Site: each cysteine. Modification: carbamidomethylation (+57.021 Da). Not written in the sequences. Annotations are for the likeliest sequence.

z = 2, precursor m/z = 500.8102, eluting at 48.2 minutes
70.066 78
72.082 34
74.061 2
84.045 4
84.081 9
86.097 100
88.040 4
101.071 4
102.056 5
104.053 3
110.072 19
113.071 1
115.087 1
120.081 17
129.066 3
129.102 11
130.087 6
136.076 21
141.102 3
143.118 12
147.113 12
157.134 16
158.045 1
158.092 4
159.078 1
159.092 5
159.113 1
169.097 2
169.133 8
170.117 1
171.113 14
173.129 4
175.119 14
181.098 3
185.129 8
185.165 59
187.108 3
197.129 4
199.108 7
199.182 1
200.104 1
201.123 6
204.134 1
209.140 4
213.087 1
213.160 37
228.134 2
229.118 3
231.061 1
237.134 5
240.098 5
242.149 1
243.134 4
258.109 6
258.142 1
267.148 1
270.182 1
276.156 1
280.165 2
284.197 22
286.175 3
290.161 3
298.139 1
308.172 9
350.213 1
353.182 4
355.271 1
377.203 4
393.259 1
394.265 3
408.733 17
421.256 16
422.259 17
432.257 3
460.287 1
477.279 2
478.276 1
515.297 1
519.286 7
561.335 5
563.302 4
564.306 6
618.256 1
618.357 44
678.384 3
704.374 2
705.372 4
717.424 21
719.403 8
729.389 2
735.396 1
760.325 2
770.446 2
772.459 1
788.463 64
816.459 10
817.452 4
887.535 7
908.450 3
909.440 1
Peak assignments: 175.12: y1 +R, 460.29: y4 +TAL, 561.34: y5 +T, 618.36: y6 +G, 717.42: y7 +V, 788.46: y8 +A, 887.54: y9 +V, 213.16: b2 +IV, 284.20: b3 +A, 158.09: y1-NH3, 350.21: y7-H2O++, 770.45: y8-H2O, 185.17: a2, 143.12: int. VA-CO, 157.13: int. AL-CO, 159.08: int. GT, 171.11: int. VA, 185.13: int. AL, 228.13: int. AVG, 258.14: int. VGT, 270.18: int. VAV, 286.18: int. TAL, 72.08: immonium V, 74.06: immonium T, 86.10: immonium L/I
Peptide call: IVAVGTTALR, 0.99
Mods: none
Chemical formula: C44H81N13O13
Monoisotopic mass: 999.6077 Da
Mass error: -1.8 ppm
Intensity explained: 53%
Bonds covered: 7 of 9
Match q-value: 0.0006
Observed mass: 999.606 Da
Residues the ladder does not order: T7-L9

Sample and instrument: Source species: Methylocystis hydrogenophila. The sample: strain: SC2; material: cells. Protease for the digest: trypsin. Acquisition instrument: Q Exactive.